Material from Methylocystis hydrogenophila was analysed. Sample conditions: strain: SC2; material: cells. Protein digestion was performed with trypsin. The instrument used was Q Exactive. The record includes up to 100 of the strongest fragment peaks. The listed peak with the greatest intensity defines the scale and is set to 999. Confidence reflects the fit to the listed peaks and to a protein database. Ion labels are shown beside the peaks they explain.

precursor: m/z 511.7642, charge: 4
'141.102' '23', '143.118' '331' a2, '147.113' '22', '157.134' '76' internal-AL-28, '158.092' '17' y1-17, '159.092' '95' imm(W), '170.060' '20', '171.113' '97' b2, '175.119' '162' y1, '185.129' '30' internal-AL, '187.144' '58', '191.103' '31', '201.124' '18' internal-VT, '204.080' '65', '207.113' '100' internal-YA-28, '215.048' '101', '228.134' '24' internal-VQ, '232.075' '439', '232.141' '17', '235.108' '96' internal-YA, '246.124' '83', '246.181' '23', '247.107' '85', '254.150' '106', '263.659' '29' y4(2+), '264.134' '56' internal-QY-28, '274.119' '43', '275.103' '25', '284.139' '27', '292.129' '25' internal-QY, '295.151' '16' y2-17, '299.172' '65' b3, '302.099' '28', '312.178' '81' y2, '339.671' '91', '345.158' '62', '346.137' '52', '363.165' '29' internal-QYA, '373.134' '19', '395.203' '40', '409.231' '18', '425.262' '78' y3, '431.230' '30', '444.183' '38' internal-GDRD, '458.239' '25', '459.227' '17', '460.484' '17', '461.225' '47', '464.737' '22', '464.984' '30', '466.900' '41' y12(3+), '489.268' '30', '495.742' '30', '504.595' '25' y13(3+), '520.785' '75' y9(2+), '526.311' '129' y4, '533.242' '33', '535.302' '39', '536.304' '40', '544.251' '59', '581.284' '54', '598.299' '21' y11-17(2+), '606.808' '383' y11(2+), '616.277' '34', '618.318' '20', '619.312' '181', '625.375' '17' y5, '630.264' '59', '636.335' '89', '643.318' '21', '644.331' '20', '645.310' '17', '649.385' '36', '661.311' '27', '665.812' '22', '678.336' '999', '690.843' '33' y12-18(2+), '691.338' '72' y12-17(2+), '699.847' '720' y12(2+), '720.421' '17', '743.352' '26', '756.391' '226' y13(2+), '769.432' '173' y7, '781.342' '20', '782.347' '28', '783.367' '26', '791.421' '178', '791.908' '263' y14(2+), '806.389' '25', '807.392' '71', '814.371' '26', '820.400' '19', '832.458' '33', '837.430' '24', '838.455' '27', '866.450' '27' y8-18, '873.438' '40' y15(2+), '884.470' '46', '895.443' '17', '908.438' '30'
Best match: AVQYALWGDRDGSVTIHR 0.50 or AVQYAIWGDRDGSVTIHR 0.50
The sequence fits with Ile and with Leu.